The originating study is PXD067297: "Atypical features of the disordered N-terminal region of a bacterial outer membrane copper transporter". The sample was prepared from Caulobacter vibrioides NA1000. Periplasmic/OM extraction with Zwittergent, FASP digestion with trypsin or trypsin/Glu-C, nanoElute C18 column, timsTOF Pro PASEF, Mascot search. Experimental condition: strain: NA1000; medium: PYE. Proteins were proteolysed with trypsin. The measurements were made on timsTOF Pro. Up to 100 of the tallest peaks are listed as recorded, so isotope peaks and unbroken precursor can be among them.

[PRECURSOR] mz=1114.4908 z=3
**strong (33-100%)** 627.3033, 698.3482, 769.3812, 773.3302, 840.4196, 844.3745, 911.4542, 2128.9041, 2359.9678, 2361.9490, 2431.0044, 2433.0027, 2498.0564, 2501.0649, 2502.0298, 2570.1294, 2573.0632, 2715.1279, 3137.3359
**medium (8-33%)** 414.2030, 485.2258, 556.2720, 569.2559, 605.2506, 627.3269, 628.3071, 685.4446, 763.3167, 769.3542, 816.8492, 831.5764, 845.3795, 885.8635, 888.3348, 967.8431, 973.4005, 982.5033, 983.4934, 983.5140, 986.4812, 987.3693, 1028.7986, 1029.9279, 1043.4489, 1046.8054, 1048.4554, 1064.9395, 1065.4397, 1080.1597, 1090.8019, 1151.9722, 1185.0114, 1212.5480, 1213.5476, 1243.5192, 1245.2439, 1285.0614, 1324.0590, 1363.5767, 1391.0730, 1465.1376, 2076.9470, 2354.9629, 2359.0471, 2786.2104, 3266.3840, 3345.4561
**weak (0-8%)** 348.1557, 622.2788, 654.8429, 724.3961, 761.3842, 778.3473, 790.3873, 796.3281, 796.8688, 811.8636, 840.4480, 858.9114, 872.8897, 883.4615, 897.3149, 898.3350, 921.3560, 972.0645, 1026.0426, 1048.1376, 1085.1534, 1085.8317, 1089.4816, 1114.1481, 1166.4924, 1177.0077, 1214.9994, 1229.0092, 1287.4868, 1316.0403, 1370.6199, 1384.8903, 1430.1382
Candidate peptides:
1) AAAAEAAAAAAAAPAVEEAPAEEAPAAEAPAEEASEG + a potassium ion in place of a proton (+37.956 Da) (site open) (0.40)
Neutral mass: 3340.451 Da
Annotated peaks: b11 = 840.4196; b10 = 769.3812; y24 = 2359.9678; y26 = 2502.0298; b12 = 911.4542; b9 = 698.3482; b35 = 3137.3359; y25 = 2431.0044; y27 = 2573.0632; y29 = 2715.1279; b8 = 627.3033; b7 = 556.2720; y34+++ = 1043.4489; b8 isotope = 628.3071; b36 = 3266.3840; b5 = 414.2030; y30 = 2786.2104; b13 = 982.5033; b6 = 485.2258; b13 isotope = 983.5140; a12 = 883.4615; y9 = 898.3350